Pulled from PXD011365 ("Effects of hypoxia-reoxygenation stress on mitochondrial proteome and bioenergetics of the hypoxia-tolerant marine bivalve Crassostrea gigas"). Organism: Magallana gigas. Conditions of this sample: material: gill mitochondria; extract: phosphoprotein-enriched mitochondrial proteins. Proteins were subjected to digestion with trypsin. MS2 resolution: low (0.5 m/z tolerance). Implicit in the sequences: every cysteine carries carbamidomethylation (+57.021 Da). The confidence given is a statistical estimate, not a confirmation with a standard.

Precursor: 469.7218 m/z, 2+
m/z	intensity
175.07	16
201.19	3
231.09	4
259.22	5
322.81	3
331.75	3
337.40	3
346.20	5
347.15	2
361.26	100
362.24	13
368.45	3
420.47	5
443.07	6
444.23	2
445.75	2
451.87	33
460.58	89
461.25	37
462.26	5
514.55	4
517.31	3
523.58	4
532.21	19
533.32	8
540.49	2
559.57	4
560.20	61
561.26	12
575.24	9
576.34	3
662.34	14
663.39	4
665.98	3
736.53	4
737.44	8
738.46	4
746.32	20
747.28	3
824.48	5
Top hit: EFSDVWR
Conf.: confident
Could also be: none in contention
Modified residues: none
Formula: C43H59N11O13
Mass error: -0.4 ppm
Matched intensity: 67%
Bond coverage: 4 of 6
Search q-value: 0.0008
Precursor neutral mass: 937.429 Da
Stretches of unproven order: E1-F2, D4-V5
Annotation:
175.07	16	y1
201.19	3	unassigned
231.09	4	unassigned
259.22	5	b2-H2O
322.81	3	unassigned
331.75	3	y5^2
337.40	3	unassigned
346.20	5	b3-H2O
347.15	2	unassigned
361.26	100	y2
362.24	13	y2 isotope
368.45	3	unassigned
420.47	5	unassigned
443.07	6	unassigned
444.23	2	unassigned
445.75	2	unassigned
451.87	33	unassigned
460.58	89	precursor-H2O^2
461.25	37	unassigned
462.26	5	unassigned
514.55	4	unassigned
517.31	3	unassigned
523.58	4	unassigned
532.21	19	unassigned
533.32	8	unassigned
540.49	2	unassigned
559.57	4	unassigned
560.20	61	b5-H2O
561.26	12	b5-H2O isotope
575.24	9	y4
576.34	3	y4 isotope
662.34	14	y5
663.39	4	y5 isotope
665.98	3	unassigned
736.53	4	unassigned
737.44	8	unassigned
738.46	4	unassigned
746.32	20	b6-H2O
747.28	3	b6-H2O isotope
824.48	5	unassigned